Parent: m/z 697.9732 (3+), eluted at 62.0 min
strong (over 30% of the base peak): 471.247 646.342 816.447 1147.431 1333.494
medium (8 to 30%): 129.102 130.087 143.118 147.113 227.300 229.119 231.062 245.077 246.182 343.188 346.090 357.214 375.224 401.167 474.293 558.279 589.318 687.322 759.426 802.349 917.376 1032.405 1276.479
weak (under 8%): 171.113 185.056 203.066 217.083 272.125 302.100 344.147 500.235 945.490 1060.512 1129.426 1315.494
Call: RWQSEDDDDEGLGDVEVK - 99%
Elemental formula: C86H130N24O37
Explained intensity: 95%
Order not shown by the fragments: R1-W2
Marked peaks: 129.10: y1-H2O; 130.09: y1-NH3; 143.12: int GL-CO; 147.11: y1; 171.11: int GL; 203.07: int DD-CO; 217.08: int SE; 229.12: int VE; 231.06: int DD; 245.08: int ED; 246.18: y2; 272.13: int GDV; 302.10: int DEG; 343.19: b2; 344.15: int DVE; 346.09: int DDD; 357.21: y3-H2O; 375.22: y3; 401.17: int GDVE; 471.25: b3; 474.29: y4; 558.28: b4; 589.32: y5; 646.34: y6; 687.32: b5; 759.43: y7; 802.35: b6; 816.45: y8; 917.38: b7; 945.49: y9; 1032.41: b8; 1060.51: y10; 1129.43: b9-H2O; 1147.43: b9; 1276.48: b10; 1315.49: b11-H2O; 1333.49: b11

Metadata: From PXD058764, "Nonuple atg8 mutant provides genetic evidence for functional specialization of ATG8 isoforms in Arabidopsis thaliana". The sample originates from Arabidopsis thaliana. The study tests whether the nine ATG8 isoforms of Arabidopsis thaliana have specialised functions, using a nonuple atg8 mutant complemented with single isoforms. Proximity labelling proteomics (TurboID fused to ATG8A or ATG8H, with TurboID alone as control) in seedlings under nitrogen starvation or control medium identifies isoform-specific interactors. Sample details: strain: Col-0; material: seedlings, 7-day-old; extract: streptavidin pull-down of biotinylated proteins, on-bead trypsin digest. Protease: trypsin. Instrument = Orbitrap Exploris 480; fragmentation = HCD.